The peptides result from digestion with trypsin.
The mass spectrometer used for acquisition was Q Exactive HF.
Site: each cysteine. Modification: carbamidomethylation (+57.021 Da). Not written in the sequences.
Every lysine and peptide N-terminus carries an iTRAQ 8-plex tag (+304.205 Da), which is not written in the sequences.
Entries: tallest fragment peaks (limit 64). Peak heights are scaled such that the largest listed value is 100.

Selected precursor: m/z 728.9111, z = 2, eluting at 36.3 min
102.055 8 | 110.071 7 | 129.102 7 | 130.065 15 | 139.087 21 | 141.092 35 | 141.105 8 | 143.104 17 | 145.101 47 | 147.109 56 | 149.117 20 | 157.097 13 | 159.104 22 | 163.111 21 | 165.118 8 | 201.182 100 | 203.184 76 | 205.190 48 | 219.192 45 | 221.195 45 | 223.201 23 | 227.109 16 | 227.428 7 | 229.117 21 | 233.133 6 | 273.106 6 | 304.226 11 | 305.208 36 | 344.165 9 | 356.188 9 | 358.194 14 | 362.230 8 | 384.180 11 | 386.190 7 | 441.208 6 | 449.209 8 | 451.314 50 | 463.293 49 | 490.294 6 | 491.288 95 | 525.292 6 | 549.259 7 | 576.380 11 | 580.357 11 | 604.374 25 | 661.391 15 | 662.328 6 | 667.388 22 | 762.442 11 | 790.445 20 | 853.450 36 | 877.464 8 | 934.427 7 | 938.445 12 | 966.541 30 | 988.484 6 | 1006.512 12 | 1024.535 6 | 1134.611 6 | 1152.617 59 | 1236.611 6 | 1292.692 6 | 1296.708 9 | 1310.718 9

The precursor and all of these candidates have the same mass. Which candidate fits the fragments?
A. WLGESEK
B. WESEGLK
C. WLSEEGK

WLGESEK, listed as A. b and y ions matched in the spectrum: 11 for A, 4 for B and 6 for C.

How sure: almost certain
Explained peaks:
ion	m/z
y1 +K	451.31
y2 +E	580.36
y3 +S	667.39
y5 +GE	853.45
y6 +L	966.54
b1 +W	491.29
b2 +L	604.37
b3 +G	661.39
b4 +E	790.45
b5 +S	877.46
b6 +E	1006.51
b6-H2O	988.48
a1	463.29
a2	576.38
a4	762.44
Imm-E	102.06
whole tag	305.21